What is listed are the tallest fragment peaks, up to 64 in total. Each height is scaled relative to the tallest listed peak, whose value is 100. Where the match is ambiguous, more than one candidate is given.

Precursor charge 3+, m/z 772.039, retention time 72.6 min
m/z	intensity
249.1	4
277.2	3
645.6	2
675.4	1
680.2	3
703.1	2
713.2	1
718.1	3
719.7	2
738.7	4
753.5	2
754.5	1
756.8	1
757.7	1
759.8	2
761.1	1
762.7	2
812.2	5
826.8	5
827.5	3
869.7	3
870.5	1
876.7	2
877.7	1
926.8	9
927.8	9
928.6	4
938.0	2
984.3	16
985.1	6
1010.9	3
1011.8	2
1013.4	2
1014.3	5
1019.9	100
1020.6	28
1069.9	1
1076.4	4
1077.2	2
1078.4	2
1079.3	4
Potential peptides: {"YLADNDFADLSGDELKEAISK": 0.99}
Modified residues: none
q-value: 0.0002
Neutral mass: 2313.095 Da
What each peak is: 1019.9 = y19^2; 984.3 = y18^2 or b18^2; 926.8 = y17^2; 812.2 = y15^2; 738.7 = y14^2; 249.1 = a2; 869.7 = y16^2; 277.2 = b2; 680.2 = y19^3; 703.1 = y13^2

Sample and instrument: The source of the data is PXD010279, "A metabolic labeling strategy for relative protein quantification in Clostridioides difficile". The sample derives from Clostridioides difficile 630. Sample details: strain: 630Δerm; material: cells; extract: cytosolic protein fraction; medium: brain heart infusion (BHI) complex medium; time: late exponential phase; internal standard: 15N-labelled cells grown on 15N-CDCM. Proteins were cut into peptides with trypsin. The peptide ions were fragmented by CID; the mass spectrometer was LTQ Orbitrap Velos. Fragment tolerance: 0.5 m/z.